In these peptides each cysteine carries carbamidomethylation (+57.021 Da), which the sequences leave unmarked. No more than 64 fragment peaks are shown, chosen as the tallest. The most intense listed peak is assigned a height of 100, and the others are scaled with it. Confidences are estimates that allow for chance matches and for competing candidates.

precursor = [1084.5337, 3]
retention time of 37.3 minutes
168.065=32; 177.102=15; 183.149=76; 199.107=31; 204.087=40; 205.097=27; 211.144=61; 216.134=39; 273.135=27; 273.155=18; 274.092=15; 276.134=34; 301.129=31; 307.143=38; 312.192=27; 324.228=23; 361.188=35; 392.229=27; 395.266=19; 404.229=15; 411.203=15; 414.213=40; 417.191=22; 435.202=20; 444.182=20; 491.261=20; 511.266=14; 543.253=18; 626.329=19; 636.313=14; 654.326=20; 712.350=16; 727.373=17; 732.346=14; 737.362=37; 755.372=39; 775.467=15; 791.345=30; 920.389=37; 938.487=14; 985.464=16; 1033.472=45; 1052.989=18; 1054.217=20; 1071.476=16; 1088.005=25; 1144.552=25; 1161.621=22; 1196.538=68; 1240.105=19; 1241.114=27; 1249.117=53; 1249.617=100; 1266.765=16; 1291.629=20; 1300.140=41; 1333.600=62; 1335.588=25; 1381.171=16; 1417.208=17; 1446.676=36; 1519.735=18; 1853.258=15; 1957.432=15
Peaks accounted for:
* 307.143 = y2
* 435.202 = y3
* 791.345 = y6
* 920.389 = y7
* 1033.472 = y8
* 1196.538 = y9
* 1333.600 = y10
* 1446.676 = y11
* 1249.117 = y22++
* 1381.171 = y24++
* 216.134 = b2
* 273.155 = b3
* 491.261 = b5
* 654.326 = b6
* 755.372 = b7
* 417.191 = y3-H2O
* 1240.105 = y22-H2O++
* 199.107 = b2-NH3
* 636.313 = b6-H2O
* 737.362 = b7-H2O
* 626.329 = a6
* 727.373 = a7
* 276.134 = internal GFA
* 312.192 = internal TPI
* 324.228 = internal PII
* 395.266 = internal PIIA
* 404.229 = internal KGFA
* 414.213 = internal LHY
* 543.253 = internal HYIE
* 1249.617 = y22++ isotope
Best hit: SKGFAYTPIIASGNNANVLHYIENNQQCK
Posterior probability: 0.90
Modified residues: only the fixed ones | Calculated monoisotopic mass: 3250.5829 Da | Mass error: -1.1 ppm | Backbone bonds with an ion: 13 of 28 | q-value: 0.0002 | Precursor neutral mass: 3250.579 Da | Residues whose order the peaks leave open: S1-K2, F4-A5, P8-V18, N24-Q26, C28-K29

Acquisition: The sample was obtained from Flavobacterium johnsoniae UW101. Recorded for this sample: strain: UW101; extract: SDS-PAGE gel bands, trypsin digest. The digesting enzyme was trypsin. MS/MS acquired on Orbitrap Fusion Lumos.